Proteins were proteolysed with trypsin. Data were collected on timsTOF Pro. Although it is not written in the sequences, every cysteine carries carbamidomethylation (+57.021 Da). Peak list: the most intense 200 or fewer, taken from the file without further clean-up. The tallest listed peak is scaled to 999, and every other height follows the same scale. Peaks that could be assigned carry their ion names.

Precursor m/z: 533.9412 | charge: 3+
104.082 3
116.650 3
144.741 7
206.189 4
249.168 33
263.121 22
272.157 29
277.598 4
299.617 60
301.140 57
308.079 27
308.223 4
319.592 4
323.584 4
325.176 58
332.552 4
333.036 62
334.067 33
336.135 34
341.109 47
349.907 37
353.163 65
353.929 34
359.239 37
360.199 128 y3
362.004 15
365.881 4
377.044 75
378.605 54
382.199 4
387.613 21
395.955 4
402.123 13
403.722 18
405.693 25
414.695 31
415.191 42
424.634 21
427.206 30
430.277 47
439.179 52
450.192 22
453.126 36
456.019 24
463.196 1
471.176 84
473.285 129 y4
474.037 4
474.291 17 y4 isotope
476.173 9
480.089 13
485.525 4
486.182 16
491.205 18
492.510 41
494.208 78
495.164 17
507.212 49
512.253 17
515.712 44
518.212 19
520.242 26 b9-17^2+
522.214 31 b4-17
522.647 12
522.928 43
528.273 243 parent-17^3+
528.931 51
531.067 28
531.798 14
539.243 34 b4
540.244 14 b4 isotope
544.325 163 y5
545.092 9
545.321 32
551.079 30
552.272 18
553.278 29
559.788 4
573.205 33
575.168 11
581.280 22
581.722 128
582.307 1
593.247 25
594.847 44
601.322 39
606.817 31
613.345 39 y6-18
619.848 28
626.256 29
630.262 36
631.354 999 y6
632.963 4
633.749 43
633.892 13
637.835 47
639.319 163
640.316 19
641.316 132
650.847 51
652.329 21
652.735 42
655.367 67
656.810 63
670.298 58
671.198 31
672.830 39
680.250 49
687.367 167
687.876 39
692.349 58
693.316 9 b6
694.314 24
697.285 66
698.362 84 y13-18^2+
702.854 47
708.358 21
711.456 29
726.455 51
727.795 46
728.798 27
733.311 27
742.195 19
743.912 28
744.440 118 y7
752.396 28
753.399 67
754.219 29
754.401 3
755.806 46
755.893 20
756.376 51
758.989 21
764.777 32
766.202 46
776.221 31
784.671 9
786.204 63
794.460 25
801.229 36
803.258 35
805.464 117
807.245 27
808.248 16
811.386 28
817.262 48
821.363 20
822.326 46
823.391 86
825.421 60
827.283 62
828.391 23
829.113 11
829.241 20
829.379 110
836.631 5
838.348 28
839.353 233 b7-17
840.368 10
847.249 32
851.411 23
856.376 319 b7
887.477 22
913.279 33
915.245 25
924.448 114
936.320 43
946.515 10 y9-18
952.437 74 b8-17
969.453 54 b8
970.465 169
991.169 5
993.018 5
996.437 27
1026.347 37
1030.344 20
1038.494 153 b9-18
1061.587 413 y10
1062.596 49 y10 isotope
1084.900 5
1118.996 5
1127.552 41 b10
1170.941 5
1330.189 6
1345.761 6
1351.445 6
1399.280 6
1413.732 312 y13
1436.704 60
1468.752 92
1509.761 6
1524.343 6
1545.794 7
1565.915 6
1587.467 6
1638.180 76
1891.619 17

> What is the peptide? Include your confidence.
WNTHPGYISALANR
Reliability: very strong
Close rivals: none

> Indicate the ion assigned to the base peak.
m/z: 631.354 | Ion: y6 | Description: the last 6 residues (SALANR), charge 1+

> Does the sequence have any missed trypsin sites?
There are none.